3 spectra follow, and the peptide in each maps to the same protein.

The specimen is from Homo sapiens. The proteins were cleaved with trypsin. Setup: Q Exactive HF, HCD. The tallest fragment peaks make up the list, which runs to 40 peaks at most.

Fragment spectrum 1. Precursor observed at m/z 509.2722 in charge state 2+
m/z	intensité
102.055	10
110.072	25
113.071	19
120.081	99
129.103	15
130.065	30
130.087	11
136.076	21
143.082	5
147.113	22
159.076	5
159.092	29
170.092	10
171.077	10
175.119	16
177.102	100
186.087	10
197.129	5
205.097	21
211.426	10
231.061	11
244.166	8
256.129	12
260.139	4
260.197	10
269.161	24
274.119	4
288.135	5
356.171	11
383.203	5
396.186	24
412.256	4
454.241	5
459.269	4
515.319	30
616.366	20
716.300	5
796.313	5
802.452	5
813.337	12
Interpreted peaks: 147.113 (y1), 260.197 (y2), 515.319 (y5), 616.366 (y6), 802.452 (y7), 129.103 (y1-H2O), 130.087 (y1-NH3), 159.092 (imm W)
Leading candidate: GGTWTPSALK - 99%

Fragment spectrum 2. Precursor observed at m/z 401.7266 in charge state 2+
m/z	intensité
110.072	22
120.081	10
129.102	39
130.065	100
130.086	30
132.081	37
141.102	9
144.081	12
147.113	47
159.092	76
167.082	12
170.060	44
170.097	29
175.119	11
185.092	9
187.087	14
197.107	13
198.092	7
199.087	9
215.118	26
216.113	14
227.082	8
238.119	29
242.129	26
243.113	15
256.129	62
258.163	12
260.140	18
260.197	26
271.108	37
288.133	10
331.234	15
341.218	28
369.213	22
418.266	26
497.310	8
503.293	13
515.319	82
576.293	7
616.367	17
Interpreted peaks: 147.113 (y1), 260.197 (y2), 331.234 (y3), 418.266 (y4), 515.319 (y5), 258.163 (y5++), 616.367 (y6), 288.133 (b2), 129.102 (y1-H2O), 130.086 (y1-NH3), 497.310 (y5-H2O), 260.140 (a2), 238.119 (int(PSA-H2O)), 256.129 (int(PSA)), 369.213 (int(PSAL)), 159.092 (imm W)
Leading candidate: WTPSALK - 99%

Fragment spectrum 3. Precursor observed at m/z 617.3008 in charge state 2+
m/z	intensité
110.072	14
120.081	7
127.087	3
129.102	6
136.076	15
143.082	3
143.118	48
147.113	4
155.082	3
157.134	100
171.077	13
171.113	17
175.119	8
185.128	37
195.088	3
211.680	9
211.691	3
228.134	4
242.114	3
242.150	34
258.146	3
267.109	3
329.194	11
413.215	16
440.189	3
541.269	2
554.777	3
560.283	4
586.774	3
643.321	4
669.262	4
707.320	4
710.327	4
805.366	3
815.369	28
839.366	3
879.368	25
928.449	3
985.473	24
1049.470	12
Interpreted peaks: 147.113 (y1), 413.215 (y3), 560.283 (y4), 707.320 (y5), 879.368 (y7), 440.189 (y7++), 1049.470 (y9), 185.128 (b2), 242.150 (b3), 129.102 (y1-H2O), 258.146 (y2-H2O), 643.321 (y5-CH4SO), 815.369 (y7-CH4SO), 928.449 (y8-CH4SO), 985.473 (y9-CH4SO), 157.134 (a2), 143.118 (int(IG-CO)), 171.113 (int(IG)), 228.134 (int(GIG)), 267.109 (int(HE)), 110.072 (imm H), 120.081 (imm F)
Leading candidate: AIGIGDM[Oxidation]FHEK - 99%

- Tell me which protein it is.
  Collagen alpha-2(VI) chain (COL6A2, P12110).

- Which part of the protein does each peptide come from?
  GGTWTPSALK (699-708), WTPSALK (702-708), AIGIGDMFHEK (756-766).

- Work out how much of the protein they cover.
  Coverage by residue: 21 of 1019 (2%).